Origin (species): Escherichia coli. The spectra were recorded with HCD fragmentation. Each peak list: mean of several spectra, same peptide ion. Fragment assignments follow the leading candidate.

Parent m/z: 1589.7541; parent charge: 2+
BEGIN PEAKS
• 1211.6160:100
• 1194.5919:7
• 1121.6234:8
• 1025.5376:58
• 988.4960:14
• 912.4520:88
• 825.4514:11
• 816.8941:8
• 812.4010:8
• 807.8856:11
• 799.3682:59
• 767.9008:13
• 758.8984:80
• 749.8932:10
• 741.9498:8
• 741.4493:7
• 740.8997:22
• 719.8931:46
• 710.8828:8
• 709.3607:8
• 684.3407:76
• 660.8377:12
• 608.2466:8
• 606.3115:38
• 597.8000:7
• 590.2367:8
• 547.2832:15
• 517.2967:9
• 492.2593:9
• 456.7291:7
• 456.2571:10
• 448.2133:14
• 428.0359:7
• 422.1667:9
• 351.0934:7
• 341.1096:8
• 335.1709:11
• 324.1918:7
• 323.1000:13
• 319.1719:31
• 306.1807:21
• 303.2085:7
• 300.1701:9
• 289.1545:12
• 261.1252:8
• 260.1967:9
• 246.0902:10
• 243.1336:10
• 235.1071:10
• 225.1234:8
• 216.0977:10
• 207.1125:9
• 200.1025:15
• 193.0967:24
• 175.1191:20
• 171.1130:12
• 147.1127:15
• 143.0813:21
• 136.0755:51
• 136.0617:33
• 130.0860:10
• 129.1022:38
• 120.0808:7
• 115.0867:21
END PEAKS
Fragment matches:
mz,ion
175.1191,y1
319.1719,y3
448.2133,y4
547.2832,y5
684.3407,y6
799.3682,y7
912.4520,y8
1025.5376,y9
1211.6160,y10
1194.5919,y10-NH3
825.4514,y14-H2O++
171.1130,int GL
207.1125,int FS-CO
216.0977,int NT
235.1071,int FS
300.1701,int WI
120.0808,imm(F)
136.0755,imm(Y)
Best candidate: S[Phospho]NTGLVIDPY[Phospho]FSGTKVKWILDHVEGSR
Confidence: speculative, 35%
Also possible: S[Phospho]NT[Phospho]GLVIDPYFSGTKVKWILDHVEGSR [speculative, 25%]; S[Phospho]NTGLVIDPYFSGT[Phospho]KVKWILDHVEGSR [speculative, 20%]; S[Phospho]NTGLVIDPYFS[Phospho]GTKVKWILDHVEGSR [speculative, 5%]
From protein: Glycerol kinase (glpK, P0A6F3)
Protein positions: 127-153
Protein's organism: Escherichia coli